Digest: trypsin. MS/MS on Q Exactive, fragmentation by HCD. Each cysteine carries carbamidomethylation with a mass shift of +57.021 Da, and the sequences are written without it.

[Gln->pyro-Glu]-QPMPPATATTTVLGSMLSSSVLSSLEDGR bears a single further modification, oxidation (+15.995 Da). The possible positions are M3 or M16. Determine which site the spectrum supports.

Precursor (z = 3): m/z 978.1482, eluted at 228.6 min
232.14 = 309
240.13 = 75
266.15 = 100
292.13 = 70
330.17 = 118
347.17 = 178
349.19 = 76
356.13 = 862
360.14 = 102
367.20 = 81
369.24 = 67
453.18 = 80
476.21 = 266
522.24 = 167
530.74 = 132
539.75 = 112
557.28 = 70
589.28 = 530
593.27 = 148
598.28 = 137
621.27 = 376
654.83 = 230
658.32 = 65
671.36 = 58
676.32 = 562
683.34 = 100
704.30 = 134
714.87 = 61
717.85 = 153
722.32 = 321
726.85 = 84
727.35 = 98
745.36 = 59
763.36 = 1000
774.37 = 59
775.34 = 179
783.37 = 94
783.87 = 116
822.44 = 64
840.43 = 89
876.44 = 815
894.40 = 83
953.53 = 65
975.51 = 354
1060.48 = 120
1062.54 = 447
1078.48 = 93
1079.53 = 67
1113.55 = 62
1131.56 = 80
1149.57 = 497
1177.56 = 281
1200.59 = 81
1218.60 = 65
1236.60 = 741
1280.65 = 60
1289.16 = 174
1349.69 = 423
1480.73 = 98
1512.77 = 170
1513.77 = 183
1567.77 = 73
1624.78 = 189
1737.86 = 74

Evidence: b3 at 356.13, b6 at 621.27 and b7 at 722.32. Fits M3. Does not fit M16. M3 is the modified position, so the peptide reads [Gln->pyro-Glu]-QPM[Oxidation]PPATATTTVLGSMLSSSVLSSLEDGR.

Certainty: 99%
Matched peaks: 232.14 y2 | 266.15 PPA internal | 292.13 b3-CH4SO | 330.17 SLE internal | 347.17 y3 | 356.13 b3 | 367.20 PPAT internal | 453.18 b4 | 476.21 y4 | 593.27 a6 | 621.27 b6 | 658.32 y6-H2O | 676.32 y6 | 704.30 b7-H2O | 722.32 b7 | 763.36 y7 | 775.34 b8-H2O | 876.44 y8 | 894.40 b9 | 975.51 y9 | 1062.54 y10 | 1078.48 b11-H2O | 1131.56 y11-H2O | 1149.57 y11 | 1177.56 b12-H2O | 1218.60 y12-H2O | 1236.60 y12 | 1280.65 y26-NH3²⁺ | 1289.16 y26²⁺ | 1349.69 y13 | 1480.73 y14 | 1567.77 y15 | 1624.78 y16 | 1737.86 y17